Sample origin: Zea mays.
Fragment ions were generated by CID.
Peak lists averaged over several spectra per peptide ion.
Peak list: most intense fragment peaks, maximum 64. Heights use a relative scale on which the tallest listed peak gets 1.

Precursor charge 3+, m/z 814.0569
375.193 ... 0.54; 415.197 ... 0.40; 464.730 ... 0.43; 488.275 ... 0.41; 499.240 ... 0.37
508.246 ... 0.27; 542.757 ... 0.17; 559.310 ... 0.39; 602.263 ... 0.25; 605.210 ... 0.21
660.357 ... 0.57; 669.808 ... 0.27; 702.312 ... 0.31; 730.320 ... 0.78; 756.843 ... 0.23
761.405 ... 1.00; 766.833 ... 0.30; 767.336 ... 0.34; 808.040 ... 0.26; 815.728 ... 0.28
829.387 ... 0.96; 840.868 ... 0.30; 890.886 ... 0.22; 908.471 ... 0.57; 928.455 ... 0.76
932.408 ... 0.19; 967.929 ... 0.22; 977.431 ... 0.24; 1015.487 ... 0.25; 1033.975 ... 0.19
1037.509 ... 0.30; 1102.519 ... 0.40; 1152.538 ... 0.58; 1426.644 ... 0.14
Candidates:
  RDAC(cam)VQVVSSWDEFTTALNNK (prob. 0.99)
Modified residues: carbamidomethylation on C4
Formula: C104H162N30O36S
Calculated monoisotopic mass: 2439.1489 Da
Explained intensity: 90%
Bond coverage: 14 of 20
Order taken from the database: R1-V5, N19-K21
Assignments:
375.19 → y3
415.20 → b7^2
464.73 → b8^2
488.28 → y4
499.24 → b9-H2O^2
508.25 → b9^2
542.76 → b10-H2O^2
559.31 → y5
602.26 → b5
660.36 → y6
669.81 → y11^2
702.31 → b12^2
730.32 → b6
756.84 → y13^2
761.41 → y7
766.83 → b13^2
767.34 → b13^2 iso1
808.04 → p-H2O^3
829.39 → b7
890.89 → b15^2
908.47 → y8
928.46 → b8
932.41 → b16-H2O^2
967.93 → b17-H2O^2
1015.49 → b9
1037.51 → y9
1102.52 → b10
1152.54 → y10